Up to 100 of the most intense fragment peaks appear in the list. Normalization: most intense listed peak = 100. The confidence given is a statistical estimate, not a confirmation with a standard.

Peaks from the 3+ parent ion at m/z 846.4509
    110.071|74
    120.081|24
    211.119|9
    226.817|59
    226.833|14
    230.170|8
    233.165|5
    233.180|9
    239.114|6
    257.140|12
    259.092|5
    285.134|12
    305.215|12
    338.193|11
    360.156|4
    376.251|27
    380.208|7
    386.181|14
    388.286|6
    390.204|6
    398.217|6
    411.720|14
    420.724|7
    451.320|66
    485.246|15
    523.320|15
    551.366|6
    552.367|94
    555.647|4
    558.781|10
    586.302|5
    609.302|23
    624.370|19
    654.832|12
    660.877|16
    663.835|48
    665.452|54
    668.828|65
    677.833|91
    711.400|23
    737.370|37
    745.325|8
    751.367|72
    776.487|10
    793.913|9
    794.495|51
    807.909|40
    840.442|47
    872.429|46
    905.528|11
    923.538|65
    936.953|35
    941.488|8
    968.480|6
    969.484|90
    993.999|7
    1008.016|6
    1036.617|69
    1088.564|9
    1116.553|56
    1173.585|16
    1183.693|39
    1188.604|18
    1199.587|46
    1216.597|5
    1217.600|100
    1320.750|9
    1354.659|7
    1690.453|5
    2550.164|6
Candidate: (+304.21)-AFTSEEFTHFLEELTK(+304.21) (confidence 99%)
Molecular formula: C105[13C]14H179N21[15N]4O35
Calculated mass: 2536.3347 Da
Precursor error: -1.5 ppm
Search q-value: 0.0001
Order taken from the database: none
Peak labels: 110.071 [imm H], 120.081 [imm F], 211.119 [int. TH-CO], 239.114 [int. TH], 257.140 [int. HF-CO], 259.092 [int. EE], 285.134 [int. HF], 305.215 [intact tag], 376.251 [b1], 386.181 [int. FTH], 390.204 [int. FLE], 398.217 [int. HFL], 451.320 [y1], 523.320 [b2], 552.367 [y2], 624.370 [b3], 660.877 [y8 2+], 665.452 [y3], 668.828 [b9-H2O 2+], 677.833 [b9 2+], 711.400 [b4], 751.367 [b10 2+], 776.487 [y4-H2O], 794.495 [y4], 807.909 [b11 2+], 840.442 [b5], 872.429 [b12 2+], 905.528 [y5-H2O], 923.538 [y5], 936.953 [b13 2+], 941.488 [a6], 969.484 [b6], 1008.016 [y14 2+], 1036.617 [y6], 1088.564 [a7], 1116.553 [b7], 1183.693 [y7], 1199.587 [b8-H2O], 1217.600 [b8], 1320.750 [y8], 1354.659 [b9]

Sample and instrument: enzyme=trypsin. Spectra from Orbitrap Fusion Lumos.